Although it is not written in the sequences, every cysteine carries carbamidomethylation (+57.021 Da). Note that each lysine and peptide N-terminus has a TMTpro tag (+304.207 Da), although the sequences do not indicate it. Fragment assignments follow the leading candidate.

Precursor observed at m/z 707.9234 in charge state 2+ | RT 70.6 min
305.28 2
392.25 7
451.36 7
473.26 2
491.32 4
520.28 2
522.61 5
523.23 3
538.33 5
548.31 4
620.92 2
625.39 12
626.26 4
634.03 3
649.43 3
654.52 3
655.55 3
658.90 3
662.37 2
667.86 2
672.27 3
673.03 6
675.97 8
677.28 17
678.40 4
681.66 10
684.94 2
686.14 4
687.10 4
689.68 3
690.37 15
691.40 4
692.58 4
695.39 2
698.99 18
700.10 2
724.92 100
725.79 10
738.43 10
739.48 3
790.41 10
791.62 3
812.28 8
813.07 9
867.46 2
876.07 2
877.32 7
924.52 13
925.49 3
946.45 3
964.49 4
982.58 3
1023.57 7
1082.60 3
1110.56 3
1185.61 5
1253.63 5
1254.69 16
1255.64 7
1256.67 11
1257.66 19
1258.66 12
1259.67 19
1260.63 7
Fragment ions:
* 698.99 = parent-H2O++
* 677.28 = b4
* 625.39 = y3
* 738.43 = y4
* 790.41 = b5
* 451.36 = y1
* 877.32 = b6
* 392.25 = b1
* 1023.57 = y7
* 538.33 = y2
* 964.49 = b7
* 678.40 = b4 iso1
* 626.26 = y3 iso1
* 946.45 = b7-H2O
* 739.48 = y4 iso1
* 520.28 = y2-H2O
Best hit: SGEVISSK
ID confidence: 95%
PTMs: only the fixed ones; Elemental formula: C49[13C]14H109N11[15N]4O20; Precursor error: -0.1 ppm; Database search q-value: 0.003; Order taken from the database: G2-V4

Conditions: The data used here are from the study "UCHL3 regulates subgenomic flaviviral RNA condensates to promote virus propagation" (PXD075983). Species of origin: Homo sapiens. Recorded for this sample: strain: HEK293; material: streptavidin pulldown of cell lysate; extract: biotinylated proteins (BASU proximity labelling, streptavidin enrichment); mixed conditions: ZIKV sfRNA-BoxB or control RNA motif, Zika virus or mock infection. Proteolytic enzyme: trypsin. Acquisition details: instrument Q Exactive HF, fragmentation CID. Fragment masses are of low resolution, good to about 0.5 m/z.